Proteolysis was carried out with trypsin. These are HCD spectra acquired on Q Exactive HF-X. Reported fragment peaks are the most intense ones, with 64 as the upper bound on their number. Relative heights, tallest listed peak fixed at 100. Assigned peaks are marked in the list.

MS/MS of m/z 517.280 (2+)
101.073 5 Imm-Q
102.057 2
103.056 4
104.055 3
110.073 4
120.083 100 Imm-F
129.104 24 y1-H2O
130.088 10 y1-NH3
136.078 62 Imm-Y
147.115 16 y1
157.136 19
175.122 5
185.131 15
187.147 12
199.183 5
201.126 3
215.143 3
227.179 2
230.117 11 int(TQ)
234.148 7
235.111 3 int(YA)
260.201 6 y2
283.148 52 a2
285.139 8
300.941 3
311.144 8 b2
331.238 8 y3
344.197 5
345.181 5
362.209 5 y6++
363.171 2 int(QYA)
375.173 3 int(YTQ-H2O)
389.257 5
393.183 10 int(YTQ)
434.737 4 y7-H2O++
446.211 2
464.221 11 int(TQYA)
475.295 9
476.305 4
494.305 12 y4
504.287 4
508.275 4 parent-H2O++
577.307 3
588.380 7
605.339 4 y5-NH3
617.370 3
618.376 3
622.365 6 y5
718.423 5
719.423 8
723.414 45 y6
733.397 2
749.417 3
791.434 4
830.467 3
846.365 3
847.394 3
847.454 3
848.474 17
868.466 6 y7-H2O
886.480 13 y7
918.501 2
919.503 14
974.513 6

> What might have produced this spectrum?
FYTQYALK
Confidence: 0.99
Likely co-fragmented peptide: IAETLDITR/2 at m/z 516.30, with y1 175.122, b2 185.131, y3 389.257, y4 504.287, y5 617.370, y6 718.423, y8 918.501